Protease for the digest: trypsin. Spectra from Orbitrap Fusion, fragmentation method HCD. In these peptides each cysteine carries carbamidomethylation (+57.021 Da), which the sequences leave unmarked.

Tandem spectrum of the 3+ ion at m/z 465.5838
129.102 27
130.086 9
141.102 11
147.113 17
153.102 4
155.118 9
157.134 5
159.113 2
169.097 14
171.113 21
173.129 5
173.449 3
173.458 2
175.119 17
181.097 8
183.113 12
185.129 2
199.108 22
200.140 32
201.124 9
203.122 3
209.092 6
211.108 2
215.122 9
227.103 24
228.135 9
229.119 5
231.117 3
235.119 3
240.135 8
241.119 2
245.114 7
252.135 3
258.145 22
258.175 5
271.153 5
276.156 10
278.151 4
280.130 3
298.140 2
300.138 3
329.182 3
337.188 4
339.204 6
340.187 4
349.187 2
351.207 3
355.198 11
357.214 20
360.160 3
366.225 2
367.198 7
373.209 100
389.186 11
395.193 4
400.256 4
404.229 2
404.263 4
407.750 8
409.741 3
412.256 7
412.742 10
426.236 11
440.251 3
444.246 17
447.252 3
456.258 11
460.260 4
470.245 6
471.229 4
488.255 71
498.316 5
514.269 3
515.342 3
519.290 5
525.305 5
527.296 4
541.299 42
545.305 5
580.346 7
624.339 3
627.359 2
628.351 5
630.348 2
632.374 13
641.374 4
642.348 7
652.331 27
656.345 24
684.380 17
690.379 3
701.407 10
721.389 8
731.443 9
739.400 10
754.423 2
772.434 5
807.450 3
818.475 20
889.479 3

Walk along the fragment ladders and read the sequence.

The 3+ precursor ion, m/z 465.5838, has neutral mass 1393.730 Da.

y ladder as read from the C-terminus, with water plus a proton (19.018) as the base:
y1 147.113: +128.095 = K
y2 276.156: +129.043 = E
y3 373.209: +97.053 = P
y4 444.246: +71.037 = A
y5 541.299: +97.053 = P
y6 642.348: +101.049 = T
y7 739.400: +97.052 = P
Spacing between the final y ion and MH+: 655.34 = residues not identified by this step

Stepping through the b ions from the N-terminus, beginning from a proton (1.007):
b2 258.145: +257.138 = possibly E + K, or R + T (order not shown)
b3 357.214: +99.069 = V
b4 488.255: +131.041 = M
b6 656.345: +168.090 = possibly A + P (order not shown)

Together the steps give (257.138 Da)VM(168.090 Da)PTPAPEK, with each open stretch written as its mass.

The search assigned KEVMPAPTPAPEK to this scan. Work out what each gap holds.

KE weighs 257.138, for the gap of 257.138.
PA weighs 168.090, for the gap of 168.090.
The whole peptide comes to 1393.728 Da, against 1393.730 measured.

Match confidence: 0.99
Peak annotations:
373.209	y3
488.255	b4
541.299	y5
129.102	y1-H2O
656.345	b6
227.103	int. PE
199.108	int. PT
258.145	b2
171.113	int. PT-CO
357.214	b3
147.113	y1
444.246	y4
169.097	int. PA
141.102	int. PA-CO
355.198	y3-H2O
426.236	y4-H2O
739.400	y7
276.156	y2
130.086	y1-NH3
201.124	int. EV-CO
181.097	int. PT-H2O
240.135	b2-H2O
721.389	y7-H2O
642.348	y6
367.198	int. PAPT
470.245	b4-H2O
339.204	b3-H2O
209.092	int. PE-H2O
229.119	int. EV
271.153	y5^2
628.351	a6
471.229	b4-NH3
395.193	int. PAPE
460.260	a4
340.187	b3-NH3
300.138	int. MPA
280.130	int. APE-H2O
203.122	int. VM-CO
889.479	y9-H2O
624.339	y6-H2O
360.160	int. EVM
231.117	int. VM
211.108	int. EV-H2O
241.119	b2-NH3
298.140	int. APE